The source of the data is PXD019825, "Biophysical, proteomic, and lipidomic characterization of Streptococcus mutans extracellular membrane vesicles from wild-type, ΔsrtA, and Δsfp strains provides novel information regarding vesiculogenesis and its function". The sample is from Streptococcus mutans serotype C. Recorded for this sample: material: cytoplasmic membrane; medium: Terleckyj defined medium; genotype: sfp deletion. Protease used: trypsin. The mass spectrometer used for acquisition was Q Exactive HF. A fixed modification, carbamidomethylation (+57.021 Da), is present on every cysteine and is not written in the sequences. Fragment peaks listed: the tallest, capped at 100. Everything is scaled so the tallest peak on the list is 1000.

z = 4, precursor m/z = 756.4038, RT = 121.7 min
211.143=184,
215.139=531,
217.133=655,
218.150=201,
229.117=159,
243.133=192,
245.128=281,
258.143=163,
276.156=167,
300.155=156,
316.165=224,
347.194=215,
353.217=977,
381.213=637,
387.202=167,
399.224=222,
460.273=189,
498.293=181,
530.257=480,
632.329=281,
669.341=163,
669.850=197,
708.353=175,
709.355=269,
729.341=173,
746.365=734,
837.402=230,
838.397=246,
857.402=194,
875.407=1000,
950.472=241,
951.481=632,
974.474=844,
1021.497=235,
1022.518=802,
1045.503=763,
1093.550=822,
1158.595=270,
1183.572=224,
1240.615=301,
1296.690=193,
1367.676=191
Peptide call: EIGVVPLLTNEEEKELAIAVENGDLEAK (confidence 0.90)
Elemental formula: C132H220N32O48 | Calculated mass: 3021.5758 Da | Error: +3.4 ppm | Explained intensity: 55% | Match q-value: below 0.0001 | Source protein: RNA polymerase sigma factor SigA (sigA, O33662) | Position in protein: 107-134 | Neutral mass: 3021.586 Da
Explained peaks:
* 211.143 = int(PL)
* 215.139 = a2
* 218.150 = y2
* 229.117 = int(VE)
* 243.133 = b2
* 258.143 = int(EK)
* 300.155 = b3
* 347.194 = y3
* 353.217 = int(GVVP)
* 381.213 = b4-H2O
* 399.224 = b4
* 460.273 = y4
* 498.293 = b5
* 632.329 = y6
* 729.341 = y7-NH3
* 746.365 = y7
* 857.402 = y8-H2O
* 875.407 = y8
* 974.474 = y9
* 1045.503 = y10
* 1158.595 = y11